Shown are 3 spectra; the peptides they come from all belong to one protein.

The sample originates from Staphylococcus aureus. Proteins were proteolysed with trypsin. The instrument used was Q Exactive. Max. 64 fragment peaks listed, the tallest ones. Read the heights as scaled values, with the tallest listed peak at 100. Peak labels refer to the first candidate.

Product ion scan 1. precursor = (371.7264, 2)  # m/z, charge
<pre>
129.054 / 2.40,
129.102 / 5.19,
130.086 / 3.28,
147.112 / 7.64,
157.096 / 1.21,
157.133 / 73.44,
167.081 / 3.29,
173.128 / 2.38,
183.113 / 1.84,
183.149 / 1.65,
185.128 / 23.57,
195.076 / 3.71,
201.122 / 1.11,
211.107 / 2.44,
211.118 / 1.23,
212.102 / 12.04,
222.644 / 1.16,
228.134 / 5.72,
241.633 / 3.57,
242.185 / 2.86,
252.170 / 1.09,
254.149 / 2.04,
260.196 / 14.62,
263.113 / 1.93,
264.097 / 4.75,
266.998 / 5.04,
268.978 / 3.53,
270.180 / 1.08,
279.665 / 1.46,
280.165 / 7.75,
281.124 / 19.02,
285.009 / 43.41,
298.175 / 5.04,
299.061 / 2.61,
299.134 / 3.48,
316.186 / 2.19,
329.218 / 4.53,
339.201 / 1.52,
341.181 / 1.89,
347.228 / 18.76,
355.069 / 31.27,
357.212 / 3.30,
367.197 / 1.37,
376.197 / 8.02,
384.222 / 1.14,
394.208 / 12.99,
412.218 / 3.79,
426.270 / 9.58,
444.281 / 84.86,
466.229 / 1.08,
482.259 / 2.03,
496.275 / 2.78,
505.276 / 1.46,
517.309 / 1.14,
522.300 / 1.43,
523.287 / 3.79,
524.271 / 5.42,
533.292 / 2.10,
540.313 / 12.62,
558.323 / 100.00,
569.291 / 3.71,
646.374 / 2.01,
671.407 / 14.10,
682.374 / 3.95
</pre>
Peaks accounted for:
| m/z | ion |
|---|---|
| 129.102 | y1-H2O |
| 130.086 | y1-NH3 |
| 147.112 | y1 |
| 157.133 | a2 |
| 173.128 | SL-CO internal |
| 183.113 | SL-H2O internal |
| 185.128 | b2 |
| 201.122 | SL internal |
| 212.102 | NP internal |
| 222.644 | y4 2+ |
| 228.134 | LN internal |
| 242.185 | y2-H2O |
| 260.196 | y2 |
| 279.665 | y5 2+ |
| 280.165 | PSL-H2O internal |
| 281.124 | NPS-H2O internal |
| 298.175 | PSL internal |
| 299.134 | NPS internal |
| 329.218 | y3-H2O |
| 347.228 | y3 |
| 412.218 | LNPS internal |
| 426.270 | y4-H2O |
| 444.281 | y4 |
| 466.229 | b5-NH3 |
| 540.313 | y5-H2O |
| 558.323 | y5 |
| 671.407 | y6 |
Best match: ALNPSLK [high]

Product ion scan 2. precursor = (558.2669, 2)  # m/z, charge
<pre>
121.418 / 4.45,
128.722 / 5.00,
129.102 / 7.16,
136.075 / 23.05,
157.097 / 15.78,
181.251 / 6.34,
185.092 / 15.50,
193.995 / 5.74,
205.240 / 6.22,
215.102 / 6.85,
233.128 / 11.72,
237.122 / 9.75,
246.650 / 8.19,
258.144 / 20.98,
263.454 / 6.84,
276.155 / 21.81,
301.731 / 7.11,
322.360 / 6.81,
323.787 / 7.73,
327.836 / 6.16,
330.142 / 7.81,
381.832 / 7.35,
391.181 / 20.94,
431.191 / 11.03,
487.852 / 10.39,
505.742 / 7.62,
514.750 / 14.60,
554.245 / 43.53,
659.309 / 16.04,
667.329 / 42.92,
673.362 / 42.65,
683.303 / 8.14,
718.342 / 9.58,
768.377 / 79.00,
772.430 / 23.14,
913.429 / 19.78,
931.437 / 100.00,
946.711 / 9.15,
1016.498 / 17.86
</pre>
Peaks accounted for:
| m/z | ion |
|---|---|
| 129.102 | y1-H2O |
| 136.075 | Y immonium |
| 157.097 | a2 |
| 185.092 | b2 |
| 258.144 | y2-H2O |
| 276.155 | y2 |
| 330.142 | b3-H2O |
| 391.181 | y3 |
| 431.191 | b4-H2O |
| 505.742 | y8-H2O 2+ |
| 514.750 | y8 2+ |
| 554.245 | y4 |
| 667.329 | y5 |
| 768.377 | y6 |
| 913.429 | y7-H2O |
| 931.437 | y7 |
Best match: SPYTLYDEK [high]

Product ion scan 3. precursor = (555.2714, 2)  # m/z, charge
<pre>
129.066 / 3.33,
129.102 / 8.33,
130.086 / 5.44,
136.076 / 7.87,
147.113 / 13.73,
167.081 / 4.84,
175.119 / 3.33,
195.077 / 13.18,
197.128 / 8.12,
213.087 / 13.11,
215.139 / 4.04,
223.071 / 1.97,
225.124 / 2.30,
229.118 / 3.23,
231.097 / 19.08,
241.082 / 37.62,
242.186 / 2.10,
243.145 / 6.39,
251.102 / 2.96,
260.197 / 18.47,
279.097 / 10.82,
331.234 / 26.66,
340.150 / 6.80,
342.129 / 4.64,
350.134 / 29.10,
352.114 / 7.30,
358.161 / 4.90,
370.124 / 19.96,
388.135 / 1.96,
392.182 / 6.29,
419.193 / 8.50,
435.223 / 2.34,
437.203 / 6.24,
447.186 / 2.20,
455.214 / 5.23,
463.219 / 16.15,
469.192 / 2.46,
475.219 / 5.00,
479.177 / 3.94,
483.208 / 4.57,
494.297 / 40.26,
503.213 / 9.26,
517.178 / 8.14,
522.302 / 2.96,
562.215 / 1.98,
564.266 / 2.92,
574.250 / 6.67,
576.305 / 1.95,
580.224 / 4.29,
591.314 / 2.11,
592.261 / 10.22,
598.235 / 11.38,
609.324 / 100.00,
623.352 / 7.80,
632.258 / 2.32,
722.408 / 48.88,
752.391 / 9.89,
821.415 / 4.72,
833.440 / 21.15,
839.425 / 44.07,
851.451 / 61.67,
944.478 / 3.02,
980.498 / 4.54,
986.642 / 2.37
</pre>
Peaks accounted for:
| m/z | ion |
|---|---|
| 129.102 | y1-H2O |
| 130.086 | y1-NH3 |
| 136.076 | Y immonium |
| 147.113 | y1 |
| 229.118 | ID internal |
| 231.097 | a2 |
| 241.082 | b2-H2O |
| 242.186 | y2-H2O |
| 251.102 | DY-CO internal |
| 260.197 | y2 |
| 279.097 | DY internal |
| 331.234 | y3 |
| 340.150 | EID-H2O internal |
| 350.134 | DYA internal |
| 358.161 | EID internal |
| 370.124 | b3-H2O |
| 388.135 | b3 |
| 392.182 | IDY internal |
| 463.219 | IDYA internal |
| 483.208 | b4-H2O |
| 494.297 | y4 |
| 591.314 | y5-H2O |
| 598.235 | b5-H2O |
| 609.324 | y5 |
| 722.408 | y6 |
| 833.440 | y7-H2O |
| 851.451 | y7 |
| 980.498 | y8 |
Best match: EEEIDYAIK [high]

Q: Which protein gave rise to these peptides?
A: Argininosuccinate synthase (argG, P63644).

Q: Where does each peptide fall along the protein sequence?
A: ALNPSLK (132-138), EEEIDYAIK (151-159), SPYTLYDEK (353-361).

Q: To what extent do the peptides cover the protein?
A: Sequence coverage: 25/401 residues, 6%.